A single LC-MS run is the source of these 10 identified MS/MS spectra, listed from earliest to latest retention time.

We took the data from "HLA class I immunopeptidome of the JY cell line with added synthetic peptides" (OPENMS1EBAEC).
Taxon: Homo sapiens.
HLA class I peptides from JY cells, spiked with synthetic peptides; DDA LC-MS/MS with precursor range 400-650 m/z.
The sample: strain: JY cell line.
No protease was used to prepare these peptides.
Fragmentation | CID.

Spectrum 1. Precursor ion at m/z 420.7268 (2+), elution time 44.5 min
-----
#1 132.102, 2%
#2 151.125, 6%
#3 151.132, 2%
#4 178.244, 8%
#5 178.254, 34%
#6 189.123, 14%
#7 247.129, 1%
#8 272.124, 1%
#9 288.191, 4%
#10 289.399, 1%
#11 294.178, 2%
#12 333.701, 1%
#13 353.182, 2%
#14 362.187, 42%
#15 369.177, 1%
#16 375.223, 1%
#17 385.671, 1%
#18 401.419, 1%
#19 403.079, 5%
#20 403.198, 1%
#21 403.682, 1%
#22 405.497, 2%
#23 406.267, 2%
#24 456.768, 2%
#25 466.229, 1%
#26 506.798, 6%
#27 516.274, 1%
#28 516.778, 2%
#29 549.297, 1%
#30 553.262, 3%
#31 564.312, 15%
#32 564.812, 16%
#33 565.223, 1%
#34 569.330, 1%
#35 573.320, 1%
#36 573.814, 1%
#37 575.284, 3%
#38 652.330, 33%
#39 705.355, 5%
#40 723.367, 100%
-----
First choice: SPSPPSVAV
Conf.: firm
Other possibilities: nothing close
Protein match: E3 ubiquitin-protein ligase COP1 (COP1, Q8NHY2)
Peak labels:
m/z 189.123: y_2
m/z 288.191: y_3
m/z 375.223: y_4
m/z 569.330: y_6
m/z 272.124: b_3
m/z 369.177: b_4
m/z 466.229: b_5
m/z 553.262: b_6
m/z 652.330: b_7
m/z 723.367: b_8
m/z 705.355: b_8-H2O

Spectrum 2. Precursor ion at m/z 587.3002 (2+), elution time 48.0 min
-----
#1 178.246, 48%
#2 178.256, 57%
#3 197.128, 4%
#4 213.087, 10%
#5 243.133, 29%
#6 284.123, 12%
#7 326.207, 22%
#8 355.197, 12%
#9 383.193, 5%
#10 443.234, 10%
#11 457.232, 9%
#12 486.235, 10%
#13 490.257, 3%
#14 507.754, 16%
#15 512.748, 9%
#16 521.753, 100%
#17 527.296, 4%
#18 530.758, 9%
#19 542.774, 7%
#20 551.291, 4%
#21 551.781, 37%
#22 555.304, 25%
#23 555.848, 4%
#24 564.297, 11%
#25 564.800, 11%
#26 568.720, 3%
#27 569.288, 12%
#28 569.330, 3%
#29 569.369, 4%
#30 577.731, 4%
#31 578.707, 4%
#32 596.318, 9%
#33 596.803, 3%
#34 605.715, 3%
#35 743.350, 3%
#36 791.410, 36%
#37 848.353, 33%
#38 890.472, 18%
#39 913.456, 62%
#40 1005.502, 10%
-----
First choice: APDVGRM[+15.9949]GIEI
Conf.: firm
Other possibilities: nothing close
Protein match: Flotillin-2 (FLOT2, Q14254)
Peak labels:
m/z 791.410: y_7
m/z 890.472: y_8
m/z 1005.502: y_9
m/z 551.781: y_10^2
m/z 284.123: b_3
m/z 383.193: b_4
m/z 596.318: b_6
m/z 743.350: b_7
m/z 913.456: b_9
m/z 457.232: b_9^2
m/z 521.753: b_10^2
m/z 243.133: y_2-H2O
m/z 542.774: y_10-H2O^2
m/z 512.748: b_10-H2O^2
m/z 355.197: a_4
m/z 555.304: parent-CH4SO^2
m/z 213.087: int(PD)

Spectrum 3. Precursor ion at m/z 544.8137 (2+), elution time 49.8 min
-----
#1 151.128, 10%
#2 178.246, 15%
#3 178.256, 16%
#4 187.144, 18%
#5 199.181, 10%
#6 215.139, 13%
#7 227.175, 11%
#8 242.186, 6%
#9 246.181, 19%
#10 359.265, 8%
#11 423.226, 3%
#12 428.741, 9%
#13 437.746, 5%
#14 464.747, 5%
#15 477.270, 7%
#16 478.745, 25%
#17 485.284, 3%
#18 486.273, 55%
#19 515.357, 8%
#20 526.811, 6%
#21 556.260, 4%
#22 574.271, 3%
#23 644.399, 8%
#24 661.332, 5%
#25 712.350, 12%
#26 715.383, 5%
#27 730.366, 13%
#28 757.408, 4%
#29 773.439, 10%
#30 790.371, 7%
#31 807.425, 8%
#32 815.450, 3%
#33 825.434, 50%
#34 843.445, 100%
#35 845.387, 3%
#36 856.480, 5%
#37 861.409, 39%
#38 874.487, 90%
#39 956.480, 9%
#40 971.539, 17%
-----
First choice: TLTEEGVIKV
Conf.: firm
Other possibilities: nothing close
Protein match: GTP-binding protein 4 (GTPBP4, Q9BZE4)
Peak labels:
m/z 246.181: y_2
m/z 359.265: y_3
m/z 515.357: y_5
m/z 644.399: y_6
m/z 773.439: y_7
m/z 874.487: y_8
m/z 437.746: y_8^2
m/z 215.139: b_2
m/z 574.271: b_5
m/z 730.366: b_7
m/z 843.445: b_8
m/z 971.539: b_9
m/z 486.273: b_9^2
m/z 856.480: y_8-H2O
m/z 428.741: y_8-H2O^2
m/z 485.284: y_9-H2O^2
m/z 556.260: b_5-H2O
m/z 712.350: b_7-H2O
m/z 825.434: b_8-H2O
m/z 477.270: b_9-H2O^2
m/z 187.144: a_2
m/z 815.450: a_8
m/z 242.186: int(IK)

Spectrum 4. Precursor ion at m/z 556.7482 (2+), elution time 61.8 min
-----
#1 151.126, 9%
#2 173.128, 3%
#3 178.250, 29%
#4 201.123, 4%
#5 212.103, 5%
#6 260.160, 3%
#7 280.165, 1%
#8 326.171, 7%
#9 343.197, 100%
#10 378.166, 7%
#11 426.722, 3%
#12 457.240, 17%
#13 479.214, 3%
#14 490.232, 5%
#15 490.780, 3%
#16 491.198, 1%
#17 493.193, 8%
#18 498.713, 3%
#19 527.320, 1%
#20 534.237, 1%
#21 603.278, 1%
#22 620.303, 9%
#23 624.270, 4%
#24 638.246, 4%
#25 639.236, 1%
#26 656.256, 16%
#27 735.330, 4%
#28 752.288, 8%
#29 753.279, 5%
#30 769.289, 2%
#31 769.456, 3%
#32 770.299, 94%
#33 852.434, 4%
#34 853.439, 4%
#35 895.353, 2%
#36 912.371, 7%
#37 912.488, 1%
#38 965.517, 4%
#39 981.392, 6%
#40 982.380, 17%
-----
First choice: AYEEYNPEV-[-0.9840]
Conf.: good
Other possibilities: nothing close
Peak labels:
m/z 343.197: y_3
m/z 457.240: y_4
m/z 620.303: y_5
m/z 493.193: b_4
m/z 656.256: b_5
m/z 770.299: b_6
m/z 603.278: y_5-NH3
m/z 638.246: b_5-H2O
m/z 752.288: b_6-H2O
m/z 753.279: b_6-NH3
m/z 212.103: int(NP)

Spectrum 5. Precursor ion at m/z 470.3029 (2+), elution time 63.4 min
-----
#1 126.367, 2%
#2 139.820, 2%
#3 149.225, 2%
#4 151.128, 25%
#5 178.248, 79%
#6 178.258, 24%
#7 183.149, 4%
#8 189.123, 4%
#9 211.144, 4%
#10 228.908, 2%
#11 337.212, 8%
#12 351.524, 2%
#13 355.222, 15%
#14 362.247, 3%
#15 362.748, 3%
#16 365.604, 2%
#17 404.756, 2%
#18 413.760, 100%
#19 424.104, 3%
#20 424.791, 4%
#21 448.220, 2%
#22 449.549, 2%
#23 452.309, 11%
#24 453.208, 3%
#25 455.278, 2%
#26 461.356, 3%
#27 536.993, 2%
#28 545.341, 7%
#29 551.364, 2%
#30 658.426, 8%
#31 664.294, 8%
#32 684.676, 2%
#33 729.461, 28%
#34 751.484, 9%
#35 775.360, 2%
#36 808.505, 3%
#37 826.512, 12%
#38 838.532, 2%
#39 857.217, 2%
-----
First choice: LPALRSIGL
Conf.: firm
Other possibilities: nothing close
Peak labels:
m/z 189.123: y_2
m/z 545.341: y_5
m/z 658.426: y_6
m/z 729.461: y_7
m/z 826.512: y_8
m/z 413.760: y_8^2
m/z 211.144: b_2
m/z 551.364: b_5
m/z 751.484: b_7
m/z 808.505: b_8
m/z 404.756: b_8^2
m/z 183.149: a_2

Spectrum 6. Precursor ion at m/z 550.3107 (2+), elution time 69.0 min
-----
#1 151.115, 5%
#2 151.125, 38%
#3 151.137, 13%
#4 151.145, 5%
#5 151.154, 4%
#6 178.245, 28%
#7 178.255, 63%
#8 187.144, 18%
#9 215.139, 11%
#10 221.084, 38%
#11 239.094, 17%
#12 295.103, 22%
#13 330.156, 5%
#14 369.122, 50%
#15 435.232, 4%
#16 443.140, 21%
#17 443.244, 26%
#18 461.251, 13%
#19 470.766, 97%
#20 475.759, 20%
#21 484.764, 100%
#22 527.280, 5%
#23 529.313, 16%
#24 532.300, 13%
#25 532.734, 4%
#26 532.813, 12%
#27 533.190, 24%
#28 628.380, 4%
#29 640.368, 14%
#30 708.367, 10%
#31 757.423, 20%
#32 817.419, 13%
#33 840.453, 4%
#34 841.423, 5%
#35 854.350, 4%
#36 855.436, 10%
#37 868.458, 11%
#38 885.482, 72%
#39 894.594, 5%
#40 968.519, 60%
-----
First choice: TLQEVHFLL
Conf.: firm
Other possibilities: nothing close
Protein match: Protein mono-ADP-ribosyltransferase PARP14 (PARP14, Q460N5)
Peak labels:
m/z 529.313: y_4
m/z 628.380: y_5
m/z 757.423: y_6
m/z 885.482: y_7
m/z 443.244: y_7^2
m/z 215.139: b_2
m/z 708.367: b_6
m/z 855.436: b_7
m/z 968.519: b_8
m/z 484.764: b_8^2
m/z 868.458: y_7-NH3
m/z 475.759: b_8-H2O^2
m/z 187.144: a_2

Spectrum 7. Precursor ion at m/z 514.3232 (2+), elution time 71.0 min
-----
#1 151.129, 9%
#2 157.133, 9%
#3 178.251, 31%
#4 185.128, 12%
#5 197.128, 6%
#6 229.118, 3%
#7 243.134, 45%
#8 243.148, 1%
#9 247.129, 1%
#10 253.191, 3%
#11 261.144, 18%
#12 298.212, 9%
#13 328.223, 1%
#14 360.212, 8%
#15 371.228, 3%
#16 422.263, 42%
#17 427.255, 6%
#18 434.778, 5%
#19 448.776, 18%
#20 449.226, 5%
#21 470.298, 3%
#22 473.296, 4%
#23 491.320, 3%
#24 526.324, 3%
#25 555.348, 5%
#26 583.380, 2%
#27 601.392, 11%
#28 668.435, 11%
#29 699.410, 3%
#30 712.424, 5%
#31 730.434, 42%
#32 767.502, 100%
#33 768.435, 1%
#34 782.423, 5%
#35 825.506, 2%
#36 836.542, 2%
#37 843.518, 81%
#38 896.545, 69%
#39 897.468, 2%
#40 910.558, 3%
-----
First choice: ALIEKLVEL
Conf.: firm
Other possibilities: nothing close
Protein match: DNA polymerase alpha subunit B (POLA2, Q14181)
Peak labels:
m/z 261.144: y_2
m/z 360.212: y_3
m/z 473.296: y_4
m/z 601.392: y_5
m/z 730.434: y_6
m/z 843.518: y_7
m/z 422.263: y_7^2
m/z 185.128: b_2
m/z 298.212: b_3
m/z 427.255: b_4
m/z 555.348: b_5
m/z 668.435: b_6
m/z 767.502: b_7
m/z 896.545: b_8
m/z 448.776: b_8^2
m/z 243.134: y_2-H2O
m/z 583.380: y_5-H2O
m/z 712.424: y_6-H2O
m/z 825.506: y_7-H2O
m/z 157.133: a_2
m/z 229.118: int(VE)
m/z 371.228: int(IEK)
m/z 470.298: int(EKLV)

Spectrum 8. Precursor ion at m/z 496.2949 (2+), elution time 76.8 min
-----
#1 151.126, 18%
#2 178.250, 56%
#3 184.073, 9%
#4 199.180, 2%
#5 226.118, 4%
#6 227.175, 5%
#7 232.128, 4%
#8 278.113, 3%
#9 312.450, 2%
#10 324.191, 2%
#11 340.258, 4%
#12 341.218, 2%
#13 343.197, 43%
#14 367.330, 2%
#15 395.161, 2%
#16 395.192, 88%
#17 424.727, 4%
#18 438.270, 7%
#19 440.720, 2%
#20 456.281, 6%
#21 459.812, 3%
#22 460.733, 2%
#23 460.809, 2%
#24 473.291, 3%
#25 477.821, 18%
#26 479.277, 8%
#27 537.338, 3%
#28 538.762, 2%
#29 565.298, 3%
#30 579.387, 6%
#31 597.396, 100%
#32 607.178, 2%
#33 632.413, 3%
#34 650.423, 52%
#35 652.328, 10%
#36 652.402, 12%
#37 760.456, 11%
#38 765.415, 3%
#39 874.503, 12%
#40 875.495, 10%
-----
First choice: ILLSGIYNV
Conf.: firm
Other possibilities: nothing close
Protein match: PH domain leucine-rich repeat-containing protein phosphatase 2 (PHLPP2, Q6ZVD8)
Peak labels:
m/z 232.128: y_2
m/z 395.192: y_3
m/z 565.298: y_5
m/z 652.328: y_6
m/z 765.415: y_7
m/z 227.175: b_2
m/z 340.258: b_3
m/z 597.396: b_6
m/z 760.456: b_7
m/z 874.503: b_8
m/z 579.387: b_6-H2O
m/z 199.180: a_2
m/z 278.113: int(YN)
Another precursor seems to contribute: QVIPVLPQV, 2+, precursor 496.81. Ions: b_3 341.218, y_3 343.197, b_4 438.270, y_4 456.281, b_5 537.338, b_6 650.423, y_6 652.402

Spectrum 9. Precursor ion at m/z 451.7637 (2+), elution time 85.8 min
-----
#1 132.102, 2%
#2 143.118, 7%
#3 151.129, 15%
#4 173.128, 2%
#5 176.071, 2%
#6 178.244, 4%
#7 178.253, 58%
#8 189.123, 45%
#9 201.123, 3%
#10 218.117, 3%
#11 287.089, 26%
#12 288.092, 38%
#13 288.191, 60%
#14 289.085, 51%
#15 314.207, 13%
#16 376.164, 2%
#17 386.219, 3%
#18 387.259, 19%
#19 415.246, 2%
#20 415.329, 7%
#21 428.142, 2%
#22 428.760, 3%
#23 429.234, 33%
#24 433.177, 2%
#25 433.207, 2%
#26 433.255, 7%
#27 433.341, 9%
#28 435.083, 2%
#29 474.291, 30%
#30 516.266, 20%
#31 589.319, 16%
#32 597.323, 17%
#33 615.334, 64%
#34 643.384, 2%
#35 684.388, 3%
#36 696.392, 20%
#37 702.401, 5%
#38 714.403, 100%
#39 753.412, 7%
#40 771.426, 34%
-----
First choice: SLLDSVVGL
Conf.: firm
Other possibilities: nothing close
Protein match: Protein virilizer homolog (VIRMA, Q69YN4)
Peak labels:
m/z 132.102: y_1
m/z 189.123: y_2
m/z 288.191: y_3
m/z 387.259: y_4
m/z 474.291: y_5
m/z 589.319: y_6
m/z 702.401: y_7
m/z 201.123: b_2
m/z 314.207: b_3
m/z 429.234: b_4
m/z 516.266: b_5
m/z 615.334: b_6
m/z 714.403: b_7
m/z 771.426: b_8
m/z 684.388: y_7-H2O
m/z 597.323: b_6-H2O
m/z 696.392: b_7-H2O
m/z 753.412: b_8-H2O
m/z 173.128: a_2

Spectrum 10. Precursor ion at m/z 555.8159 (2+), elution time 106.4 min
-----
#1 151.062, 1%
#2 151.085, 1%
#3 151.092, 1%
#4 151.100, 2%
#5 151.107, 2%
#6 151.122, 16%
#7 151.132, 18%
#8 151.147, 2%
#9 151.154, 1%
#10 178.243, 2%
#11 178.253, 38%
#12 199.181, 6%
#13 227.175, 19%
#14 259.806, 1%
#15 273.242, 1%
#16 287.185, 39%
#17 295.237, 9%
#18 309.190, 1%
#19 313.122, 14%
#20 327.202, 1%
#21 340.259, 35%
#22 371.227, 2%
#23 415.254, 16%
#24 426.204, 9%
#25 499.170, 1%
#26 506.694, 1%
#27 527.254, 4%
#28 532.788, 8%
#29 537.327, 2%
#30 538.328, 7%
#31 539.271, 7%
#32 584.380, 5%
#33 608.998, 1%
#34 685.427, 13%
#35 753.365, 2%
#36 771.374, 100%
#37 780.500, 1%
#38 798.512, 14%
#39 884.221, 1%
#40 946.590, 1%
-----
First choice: LLIPFTIFM[+15.9949]
Conf.: firm
Other possibilities: nothing close
Protein match: C-C chemokine receptor type 8 (CCR8, P51685)
Peak labels:
m/z 313.122: y_2
m/z 426.204: y_3
m/z 527.254: y_4
m/z 771.374: y_6
m/z 227.175: b_2
m/z 340.259: b_3
m/z 584.380: b_5
m/z 685.427: b_6
m/z 798.512: b_7
m/z 753.365: y_6-H2O
m/z 780.500: b_7-H2O
m/z 199.181: a_2